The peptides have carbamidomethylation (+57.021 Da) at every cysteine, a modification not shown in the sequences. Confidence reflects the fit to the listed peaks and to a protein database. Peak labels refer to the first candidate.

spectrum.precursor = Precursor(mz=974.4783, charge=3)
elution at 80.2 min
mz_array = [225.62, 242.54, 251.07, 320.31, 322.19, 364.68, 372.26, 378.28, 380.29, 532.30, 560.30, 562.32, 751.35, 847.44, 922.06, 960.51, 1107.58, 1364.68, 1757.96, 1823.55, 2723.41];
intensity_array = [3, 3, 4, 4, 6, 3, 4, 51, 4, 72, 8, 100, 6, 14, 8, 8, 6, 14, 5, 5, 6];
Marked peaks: 322.19 b3 | 372.26 y3 | 847.44 y7 | 960.51 y8 | 1107.58 y9 | 1364.68 y11
Match: AIHYALNCCGLAGGVEQFISDICPKK 60%

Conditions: Organism: Homo sapiens. Sample conditions: strain: U2OS; treatment: hydroxyurea; time: 2 h; extract: His10-SUMO-2 conjugate purification (denaturing). Peptides were produced with trypsin as the protease. Fragmentation method: HCD.